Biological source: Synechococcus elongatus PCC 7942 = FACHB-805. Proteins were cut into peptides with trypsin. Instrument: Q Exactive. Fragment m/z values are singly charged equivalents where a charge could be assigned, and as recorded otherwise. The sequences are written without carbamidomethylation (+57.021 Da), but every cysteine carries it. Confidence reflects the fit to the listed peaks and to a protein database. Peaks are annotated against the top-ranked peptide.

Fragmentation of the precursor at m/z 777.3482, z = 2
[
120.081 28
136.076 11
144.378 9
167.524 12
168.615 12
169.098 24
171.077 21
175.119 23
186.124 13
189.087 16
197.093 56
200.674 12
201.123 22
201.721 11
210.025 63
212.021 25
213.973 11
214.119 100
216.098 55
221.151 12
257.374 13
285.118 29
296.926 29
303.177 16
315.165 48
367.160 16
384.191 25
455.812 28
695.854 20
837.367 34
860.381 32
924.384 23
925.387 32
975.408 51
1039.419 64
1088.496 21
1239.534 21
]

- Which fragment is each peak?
  y1 175.12; y2 303.18; y7 837.37; y8 924.38; y9 1039.42; y11 1239.53; b2 214.12; b3 315.17; y8-CH4SO 860.38; y9-CH4SO 975.41; y10-CH4SO 1088.50; b2-NH3 197.09; b4-H2O 384.19; a2 186.12; int TS-H2O 171.08; int TS 189.09; int SL 201.12; int NT 216.10

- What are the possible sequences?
  VNTSLDSDANSM[+15.9949]QR (confident)

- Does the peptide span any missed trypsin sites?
  There are none.